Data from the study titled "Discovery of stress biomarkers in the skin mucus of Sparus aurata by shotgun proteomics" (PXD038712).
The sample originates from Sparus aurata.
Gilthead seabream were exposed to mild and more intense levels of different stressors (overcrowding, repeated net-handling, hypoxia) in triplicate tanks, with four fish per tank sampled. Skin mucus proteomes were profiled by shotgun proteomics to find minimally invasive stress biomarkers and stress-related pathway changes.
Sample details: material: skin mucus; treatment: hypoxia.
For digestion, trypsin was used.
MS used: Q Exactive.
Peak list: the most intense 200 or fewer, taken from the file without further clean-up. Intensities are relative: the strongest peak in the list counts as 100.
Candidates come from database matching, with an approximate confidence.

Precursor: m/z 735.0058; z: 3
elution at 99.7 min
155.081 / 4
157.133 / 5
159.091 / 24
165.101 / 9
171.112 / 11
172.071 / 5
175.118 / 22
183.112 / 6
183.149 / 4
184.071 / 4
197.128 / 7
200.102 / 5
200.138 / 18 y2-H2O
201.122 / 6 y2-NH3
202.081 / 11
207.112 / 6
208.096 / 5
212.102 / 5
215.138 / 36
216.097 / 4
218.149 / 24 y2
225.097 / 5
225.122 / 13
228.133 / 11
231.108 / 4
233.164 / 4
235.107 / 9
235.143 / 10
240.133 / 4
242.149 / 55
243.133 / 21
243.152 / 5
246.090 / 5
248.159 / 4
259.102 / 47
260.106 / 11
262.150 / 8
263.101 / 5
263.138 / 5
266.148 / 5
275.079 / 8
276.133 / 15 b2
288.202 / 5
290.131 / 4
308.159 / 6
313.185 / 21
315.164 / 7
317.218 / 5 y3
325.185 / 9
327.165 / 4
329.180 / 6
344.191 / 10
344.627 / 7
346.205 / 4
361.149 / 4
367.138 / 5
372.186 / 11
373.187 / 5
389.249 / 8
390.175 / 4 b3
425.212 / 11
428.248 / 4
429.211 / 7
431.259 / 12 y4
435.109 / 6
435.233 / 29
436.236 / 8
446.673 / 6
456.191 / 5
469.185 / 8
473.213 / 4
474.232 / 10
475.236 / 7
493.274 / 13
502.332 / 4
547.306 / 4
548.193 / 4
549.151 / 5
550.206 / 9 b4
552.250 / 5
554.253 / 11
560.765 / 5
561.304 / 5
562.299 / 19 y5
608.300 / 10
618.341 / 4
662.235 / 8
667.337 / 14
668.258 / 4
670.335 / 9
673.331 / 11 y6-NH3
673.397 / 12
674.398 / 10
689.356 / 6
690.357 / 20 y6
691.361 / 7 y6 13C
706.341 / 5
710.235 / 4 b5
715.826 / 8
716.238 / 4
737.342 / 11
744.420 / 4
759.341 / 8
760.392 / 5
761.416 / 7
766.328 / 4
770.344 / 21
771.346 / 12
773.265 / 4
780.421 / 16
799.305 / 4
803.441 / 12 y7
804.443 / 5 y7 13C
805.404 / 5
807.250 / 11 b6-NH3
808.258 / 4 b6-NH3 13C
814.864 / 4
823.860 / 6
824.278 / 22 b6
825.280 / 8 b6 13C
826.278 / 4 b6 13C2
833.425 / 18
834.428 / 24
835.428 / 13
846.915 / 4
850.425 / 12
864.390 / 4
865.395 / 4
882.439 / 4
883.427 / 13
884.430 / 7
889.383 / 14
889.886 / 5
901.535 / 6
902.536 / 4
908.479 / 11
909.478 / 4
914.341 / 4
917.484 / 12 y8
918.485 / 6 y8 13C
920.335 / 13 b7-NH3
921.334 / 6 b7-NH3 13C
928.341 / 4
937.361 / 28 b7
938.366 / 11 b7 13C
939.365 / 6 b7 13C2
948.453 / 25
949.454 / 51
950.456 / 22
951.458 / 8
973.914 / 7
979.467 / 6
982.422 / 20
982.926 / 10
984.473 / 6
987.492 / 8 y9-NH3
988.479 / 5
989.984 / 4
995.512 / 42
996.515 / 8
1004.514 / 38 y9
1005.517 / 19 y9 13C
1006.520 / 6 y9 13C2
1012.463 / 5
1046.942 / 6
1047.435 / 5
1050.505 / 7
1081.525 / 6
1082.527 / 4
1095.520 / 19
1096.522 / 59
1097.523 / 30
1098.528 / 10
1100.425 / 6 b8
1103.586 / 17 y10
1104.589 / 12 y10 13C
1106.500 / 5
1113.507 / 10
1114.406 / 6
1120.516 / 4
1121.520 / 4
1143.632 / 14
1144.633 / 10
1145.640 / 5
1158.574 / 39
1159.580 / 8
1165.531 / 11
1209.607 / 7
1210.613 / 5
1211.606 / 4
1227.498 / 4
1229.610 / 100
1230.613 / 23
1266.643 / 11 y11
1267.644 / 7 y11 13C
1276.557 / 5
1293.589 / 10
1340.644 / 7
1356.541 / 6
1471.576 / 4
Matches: {"FQNC[Carbamidomethyl]C[Carbamidomethyl]NIYVSNLQMNVAK": "99%"}
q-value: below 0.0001
Source protein: B30.2/SPRY domain-containing protein (LOC115570778, A0A671Y0X7)
Location: 310-327
Species: Sparus aurata
Observed mass: 2201.996 Da
Residues the ladder does not order: F1-Q2, A17-K18
Probable second peptide in the scan: SGNLFDC[Carbamidomethyl]GNLTIR, 2+, precursor 733.85. Ions: y1 at 175.118; b3 at 259.102; y2 at 288.202; b4 at 372.186; y3 at 389.249; y4 at 502.332; y6 at 673.397; y7 at 833.425; y8 at 948.453; y9 at 1095.520